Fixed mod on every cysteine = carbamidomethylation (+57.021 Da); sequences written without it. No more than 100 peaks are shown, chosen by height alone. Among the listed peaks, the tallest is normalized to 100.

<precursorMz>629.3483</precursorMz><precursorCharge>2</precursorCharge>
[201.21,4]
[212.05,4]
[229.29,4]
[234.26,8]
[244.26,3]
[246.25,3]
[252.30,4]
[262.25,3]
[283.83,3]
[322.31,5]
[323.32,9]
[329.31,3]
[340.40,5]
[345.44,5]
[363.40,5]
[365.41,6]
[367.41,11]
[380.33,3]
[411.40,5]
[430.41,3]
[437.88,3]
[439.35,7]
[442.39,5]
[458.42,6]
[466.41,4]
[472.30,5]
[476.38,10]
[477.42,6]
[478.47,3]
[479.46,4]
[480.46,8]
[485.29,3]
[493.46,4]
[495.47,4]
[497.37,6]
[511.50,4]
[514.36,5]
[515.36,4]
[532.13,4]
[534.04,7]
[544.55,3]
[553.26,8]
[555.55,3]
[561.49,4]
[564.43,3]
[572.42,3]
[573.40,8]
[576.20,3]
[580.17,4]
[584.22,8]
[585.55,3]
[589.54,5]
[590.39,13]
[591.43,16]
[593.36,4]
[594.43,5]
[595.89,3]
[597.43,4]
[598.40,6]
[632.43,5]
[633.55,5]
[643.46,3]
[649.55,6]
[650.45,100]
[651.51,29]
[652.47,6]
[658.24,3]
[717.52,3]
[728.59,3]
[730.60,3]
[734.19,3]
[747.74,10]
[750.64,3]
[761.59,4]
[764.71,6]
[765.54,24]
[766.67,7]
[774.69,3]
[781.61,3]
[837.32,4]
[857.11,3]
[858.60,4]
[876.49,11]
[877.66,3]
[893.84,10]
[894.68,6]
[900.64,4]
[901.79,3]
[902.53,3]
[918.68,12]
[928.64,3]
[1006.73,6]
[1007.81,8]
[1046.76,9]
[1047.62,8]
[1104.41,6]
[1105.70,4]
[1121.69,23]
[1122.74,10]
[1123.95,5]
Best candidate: K[+8.0142]DLQDPNVQGK[+8.0142]
Probability: 0.99
Calculated monoisotopic mass: 1256.6696 Da; Bond coverage: 8 of 10; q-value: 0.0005; From protein: Methylcytosine dioxygenase TET1 (Tet1, Q3URK3); Location: 922-932; Species: Mus musculus; Precursor neutral mass: 1256.682 Da; Order not fixed by the main ion series: P6-N7, G10-K11
Peak labels: 234.26 (b2-H2O), 252.30 (b2), 323.32 (y3-NH3), 340.40 (y3), 365.41 (b3), 439.35 (y4), 476.38 (b4-NH3), 493.46 (b4), 590.39 (b5-H2O), 591.43 (b5-NH3), 650.45 (y6), 651.51 (y6 isotope), 765.54 (y7), 766.67 (y7 isotope), 876.49 (y8-NH3), 877.66 (y8-NH3 isotope), 893.84 (y8), 894.68 (y8 isotope), 900.64 (b8-H2O), 918.68 (b8), 1006.73 (y9), 1046.76 (b9), 1121.69 (y10), 1122.74 (y10 isotope)

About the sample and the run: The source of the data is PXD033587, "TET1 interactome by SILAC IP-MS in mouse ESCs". The sample was obtained from Mus musculus. The sample: material: embryonic stem cells; silac mix: empty vector IP (light) vs Tet1 FLAG IP (heavy). Digested with trypsin. Fragmentation: CID; instrument: LTQ Orbitrap Velos. Fragments were measured at unit resolution, so match them within 0.5 m/z.